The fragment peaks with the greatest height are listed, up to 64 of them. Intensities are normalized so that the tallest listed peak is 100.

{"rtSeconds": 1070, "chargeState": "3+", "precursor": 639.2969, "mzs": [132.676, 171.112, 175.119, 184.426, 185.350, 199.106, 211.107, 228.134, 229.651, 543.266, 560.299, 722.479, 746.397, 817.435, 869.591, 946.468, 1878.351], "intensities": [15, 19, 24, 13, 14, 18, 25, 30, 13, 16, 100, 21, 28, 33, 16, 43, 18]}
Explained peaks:
  175.119 y1 +R
  560.299 y4 +PC(cam)K
  746.397 y6 +SV
  817.435 y7 +A
  946.468 y8 +E
  228.134 b2 +VQ
  543.266 y4-NH3
  211.107 b2-NH3
  171.112 int. PT-CO
  199.106 int. PT
Putative peptide: VQPTGDENEEASVPC(cam)KR - high
Molecular formula: C77H126N24O31S | Explained intensity: 75% | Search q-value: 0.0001 | Order taken from the database: V1-Q2, P3-E9, S12-V13, P14-K16

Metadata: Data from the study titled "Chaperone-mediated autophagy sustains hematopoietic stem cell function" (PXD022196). The sample material stems from Mus musculus. Conditions of this sample: material: LSK cells (Lin- Sca-1+ c-Kit+ hematopoietic stem and progenitor cells); method: GeLC-MS/MS, Q Exactive HF, positive ion mode; fraction: gel band 04. The proteins underwent trypsin digestion.